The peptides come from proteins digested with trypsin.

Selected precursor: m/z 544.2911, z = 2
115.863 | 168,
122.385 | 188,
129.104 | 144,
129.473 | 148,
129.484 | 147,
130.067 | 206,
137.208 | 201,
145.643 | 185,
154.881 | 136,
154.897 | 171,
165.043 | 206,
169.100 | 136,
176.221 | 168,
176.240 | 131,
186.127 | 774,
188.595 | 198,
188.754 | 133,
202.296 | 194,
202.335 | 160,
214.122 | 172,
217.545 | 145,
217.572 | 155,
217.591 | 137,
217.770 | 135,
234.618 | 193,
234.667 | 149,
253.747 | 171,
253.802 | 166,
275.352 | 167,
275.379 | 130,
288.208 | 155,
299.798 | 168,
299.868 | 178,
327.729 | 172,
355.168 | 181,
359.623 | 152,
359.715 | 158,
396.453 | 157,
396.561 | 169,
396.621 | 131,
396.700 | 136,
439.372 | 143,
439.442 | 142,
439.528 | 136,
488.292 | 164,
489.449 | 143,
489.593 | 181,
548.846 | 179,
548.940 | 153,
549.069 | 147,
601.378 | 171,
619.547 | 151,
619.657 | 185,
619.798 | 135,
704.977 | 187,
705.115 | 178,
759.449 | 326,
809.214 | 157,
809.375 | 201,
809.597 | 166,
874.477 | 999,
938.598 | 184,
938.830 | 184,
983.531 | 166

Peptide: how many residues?
It contains 10 residues.

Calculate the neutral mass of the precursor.
Subtract 1.00728 from the m/z and multiply the result by 2: 1086.568 Da.

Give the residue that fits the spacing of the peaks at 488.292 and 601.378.
The two peaks differ by 113.086; this matches leucine or isoleucine (L/I), residue mass 113.084.

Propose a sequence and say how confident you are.
NVDSALAELR (99%)

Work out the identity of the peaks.
186.127 a2 | 214.122 b2 | 288.208 y2 | 488.292 y4 | 601.378 y5 | 759.449 y7 | 874.477 y8